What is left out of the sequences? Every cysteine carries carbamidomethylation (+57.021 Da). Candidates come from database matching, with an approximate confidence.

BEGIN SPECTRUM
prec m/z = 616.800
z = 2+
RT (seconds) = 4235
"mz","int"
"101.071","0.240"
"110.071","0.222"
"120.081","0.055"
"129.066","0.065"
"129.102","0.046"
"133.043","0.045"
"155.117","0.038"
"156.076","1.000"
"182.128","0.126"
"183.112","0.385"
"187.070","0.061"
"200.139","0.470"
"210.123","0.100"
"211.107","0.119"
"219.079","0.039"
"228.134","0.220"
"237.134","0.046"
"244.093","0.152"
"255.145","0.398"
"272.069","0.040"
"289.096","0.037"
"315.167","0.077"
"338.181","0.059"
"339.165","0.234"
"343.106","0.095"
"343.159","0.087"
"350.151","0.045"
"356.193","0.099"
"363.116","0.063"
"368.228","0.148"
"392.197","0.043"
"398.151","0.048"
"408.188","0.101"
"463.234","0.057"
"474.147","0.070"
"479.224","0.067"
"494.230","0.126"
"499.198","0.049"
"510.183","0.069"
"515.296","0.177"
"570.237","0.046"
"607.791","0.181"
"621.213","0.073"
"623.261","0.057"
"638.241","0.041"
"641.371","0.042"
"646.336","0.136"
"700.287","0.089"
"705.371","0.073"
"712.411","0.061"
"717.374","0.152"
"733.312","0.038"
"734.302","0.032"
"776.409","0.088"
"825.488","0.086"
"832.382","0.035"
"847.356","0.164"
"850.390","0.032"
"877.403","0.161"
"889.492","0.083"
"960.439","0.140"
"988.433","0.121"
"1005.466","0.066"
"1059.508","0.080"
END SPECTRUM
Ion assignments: y1 (156.076) | a2 (200.139) | y2 (255.145) | a1 (101.071) | b3-NH3 (339.165) | immonium H (110.071) | b2 (228.134) | p-H2O^2 (607.791) | y4 (515.296) | b7-H2O (847.356) | y7 (877.403) | y6 (717.374) | y3 (368.228) | b8-H2O (960.439) | y5 (646.336) | y8-NH3 (988.433) | b2-NH3 (211.107) | b2-H2O (210.123) | b3 (356.193) | b6-H2O (700.287) | b9-H2O (1059.508) | int CAMF (510.183) | y8 (1005.466) | int CAM (363.116) | b3-H2O (338.181) | int AMFI (463.234) | immonium F (120.081) | b4-NH3 (499.198) | b5-NH3 (570.237) | y2-H2O (237.134) | immonium C(cam) (133.043) | int AMF (350.151) | int MFI (392.197) | int QC (289.096)
Putative IDs:
1) QVQCAMFIVH (confidence 99%)
Theoretical neutral mass: 1231.5842 Da
Intensity explained: 69%
Cleavages seen: 8 of 9
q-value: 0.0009
Observed mass: 1231.585 Da
Order not fixed by the main ion series: Q1-V2

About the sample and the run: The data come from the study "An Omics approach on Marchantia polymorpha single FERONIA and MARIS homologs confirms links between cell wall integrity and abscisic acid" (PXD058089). The sample was prepared from Marchantia polymorpha. Experimental condition: run type: fraction series; material: thallus with rhizoids; pooled conditions: Tak-1, Tak-2, Mpfer-1, Mpmri-1; extract: strong cation exchange fractionation; fraction: SCX fraction 5. Cleaved with trypsin. Acquisition: HCD on Q Exactive Plus.